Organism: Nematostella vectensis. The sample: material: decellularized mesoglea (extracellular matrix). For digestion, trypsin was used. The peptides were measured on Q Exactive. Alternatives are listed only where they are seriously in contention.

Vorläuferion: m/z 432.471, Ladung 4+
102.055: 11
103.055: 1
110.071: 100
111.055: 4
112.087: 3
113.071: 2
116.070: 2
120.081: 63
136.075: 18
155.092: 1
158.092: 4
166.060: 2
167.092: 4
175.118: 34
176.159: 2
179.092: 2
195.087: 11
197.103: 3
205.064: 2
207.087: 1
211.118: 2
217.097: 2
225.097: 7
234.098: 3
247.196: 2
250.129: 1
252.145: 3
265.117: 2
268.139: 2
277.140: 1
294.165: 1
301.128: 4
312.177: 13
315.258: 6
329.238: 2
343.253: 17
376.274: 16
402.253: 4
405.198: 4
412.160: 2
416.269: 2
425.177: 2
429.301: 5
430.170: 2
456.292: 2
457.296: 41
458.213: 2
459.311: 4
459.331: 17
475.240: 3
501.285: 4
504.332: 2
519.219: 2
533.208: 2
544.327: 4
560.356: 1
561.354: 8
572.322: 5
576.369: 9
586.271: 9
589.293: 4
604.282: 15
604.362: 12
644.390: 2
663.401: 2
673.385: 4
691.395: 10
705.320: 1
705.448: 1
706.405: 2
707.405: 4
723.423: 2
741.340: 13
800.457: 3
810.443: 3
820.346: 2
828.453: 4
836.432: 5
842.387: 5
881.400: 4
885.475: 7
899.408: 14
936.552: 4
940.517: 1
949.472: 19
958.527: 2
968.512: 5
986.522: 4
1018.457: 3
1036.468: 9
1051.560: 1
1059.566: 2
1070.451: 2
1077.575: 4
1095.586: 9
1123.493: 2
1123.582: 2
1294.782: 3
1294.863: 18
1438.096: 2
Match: (tmt)-LNFSHGTHEYHR (prob. 0.99)
Elemental formula: C74[13C]4H112N23[15N]O21 | Monoisotopic mass: 1725.8538 Da | Bonds covered: 11 of 11 | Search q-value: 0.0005 | Organism: Nematostella vectensis | Residues whose order the peaks leave open: none
Peak labels: 175.118 y1 | 312.177 y2 | 475.240 y3 | 604.282 y4 | 741.340 y5 | 842.387 y6 | 899.408 y7 | 1036.468 y8 | 1123.493 y9 | 343.253 b1 | 457.296 b2 | 604.362 b3 | 691.395 b4 | 828.453 b5 | 885.475 b6 | 986.522 b7 | 1123.582 b8 | 158.092 y1-NH3 | 294.165 y2-H2O | 458.213 y3-NH3 | 586.271 y4-H2O | 881.400 y7-H2O | 1018.457 y8-H2O | 673.385 b4-H2O | 810.443 b5-H2O | 968.512 b7-H2O | 315.258 a1 | 429.301 a2 | 576.369 a3 | 663.401 a4 | 800.457 a5 | 958.527 a7 | 1095.586 a8 | 167.092 HG-CO internal | 195.087 HG internal | 197.103 SH-CO internal | 207.087 SH-H2O internal | 225.097 SH internal | 301.128 YH internal | 412.160 HEY-H2O internal | 425.177 GTHE internal | 430.170 HEY internal | 102.055 imm E | 110.071 imm H | 112.087 imm R-NH3 | 120.081 imm F | 136.075 imm Y